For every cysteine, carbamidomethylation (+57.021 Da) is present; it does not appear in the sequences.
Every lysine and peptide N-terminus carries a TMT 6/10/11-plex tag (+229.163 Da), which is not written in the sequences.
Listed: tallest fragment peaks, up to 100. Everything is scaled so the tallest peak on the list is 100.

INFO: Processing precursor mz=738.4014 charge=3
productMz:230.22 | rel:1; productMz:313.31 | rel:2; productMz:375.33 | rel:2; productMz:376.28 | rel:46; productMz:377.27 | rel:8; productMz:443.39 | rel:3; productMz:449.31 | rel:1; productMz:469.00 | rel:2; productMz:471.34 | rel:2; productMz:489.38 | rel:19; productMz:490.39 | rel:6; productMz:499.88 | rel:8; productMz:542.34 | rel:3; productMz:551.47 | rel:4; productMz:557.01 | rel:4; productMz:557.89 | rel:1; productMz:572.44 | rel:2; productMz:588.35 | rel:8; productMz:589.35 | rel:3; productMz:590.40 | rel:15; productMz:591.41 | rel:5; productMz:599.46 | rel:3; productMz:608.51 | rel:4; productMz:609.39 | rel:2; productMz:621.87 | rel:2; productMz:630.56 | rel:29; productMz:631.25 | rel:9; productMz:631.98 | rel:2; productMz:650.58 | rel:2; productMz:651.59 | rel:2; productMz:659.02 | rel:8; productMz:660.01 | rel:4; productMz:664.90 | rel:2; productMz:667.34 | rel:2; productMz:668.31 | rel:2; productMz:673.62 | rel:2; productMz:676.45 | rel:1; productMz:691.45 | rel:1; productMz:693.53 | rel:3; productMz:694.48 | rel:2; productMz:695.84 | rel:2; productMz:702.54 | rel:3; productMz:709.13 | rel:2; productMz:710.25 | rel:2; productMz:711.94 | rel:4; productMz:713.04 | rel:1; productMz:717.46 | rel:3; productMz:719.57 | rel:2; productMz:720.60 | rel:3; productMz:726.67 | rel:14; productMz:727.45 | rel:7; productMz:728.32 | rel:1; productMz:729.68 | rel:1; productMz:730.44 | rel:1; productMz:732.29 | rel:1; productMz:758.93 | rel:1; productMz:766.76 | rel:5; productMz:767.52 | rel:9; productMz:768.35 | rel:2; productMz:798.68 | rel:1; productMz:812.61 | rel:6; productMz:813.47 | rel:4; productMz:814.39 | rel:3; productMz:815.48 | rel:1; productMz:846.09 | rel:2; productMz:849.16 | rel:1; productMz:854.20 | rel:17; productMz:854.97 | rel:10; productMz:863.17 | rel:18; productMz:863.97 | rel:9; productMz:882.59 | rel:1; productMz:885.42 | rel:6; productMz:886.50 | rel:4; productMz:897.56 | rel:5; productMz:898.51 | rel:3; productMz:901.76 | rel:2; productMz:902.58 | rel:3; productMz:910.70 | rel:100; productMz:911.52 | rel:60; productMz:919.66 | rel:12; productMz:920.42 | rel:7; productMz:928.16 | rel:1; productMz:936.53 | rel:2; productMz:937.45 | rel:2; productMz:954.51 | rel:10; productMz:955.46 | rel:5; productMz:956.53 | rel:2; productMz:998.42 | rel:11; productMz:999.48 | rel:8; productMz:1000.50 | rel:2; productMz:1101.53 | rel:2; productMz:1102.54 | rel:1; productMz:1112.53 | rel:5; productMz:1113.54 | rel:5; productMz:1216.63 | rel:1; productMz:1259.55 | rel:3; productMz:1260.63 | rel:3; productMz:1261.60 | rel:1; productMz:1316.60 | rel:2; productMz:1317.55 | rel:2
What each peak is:
376.28,y1
489.38,y2
590.40,y3
897.56,y5
954.51,y6
551.47,y7^2+
608.51,y8^2+
588.35,b3
885.42,b6
998.42,b7
499.88,b7^2+
1112.53,b8
557.01,b8^2+
1259.55,b9
630.56,b9^2+
659.02,b10^2+
812.61,b12^2+
863.17,b13^2+
919.66,b14^2+
572.44,y3-18
542.34,y7-18^2+
854.20,b13-18^2+
910.70,b14-18^2+
377.27,y1 13C
490.39,y2 13C
589.35,b3 13C
591.41,y3 13C
898.51,y5 13C
955.46,y6 13C
999.48,b7 13C
1260.63,b9 13C
Candidate: WTAPEAINFGCFTIK [very high]
Precursor mass error: +3.0 ppm | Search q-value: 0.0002 | Source protein: Tyrosine-protein kinase Lyn (LYN, P07948) | Species: Homo sapiens

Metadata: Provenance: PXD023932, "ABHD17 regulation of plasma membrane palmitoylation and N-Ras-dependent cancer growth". The biological source of the sample is Homo sapiens. Recorded for this sample: strain: OCI-AML3; material: cells. enzyme=trypsin. The data were collected using CID fragmentation. Low-resolution MS/MS; allow 0.5 m/z on fragment masses.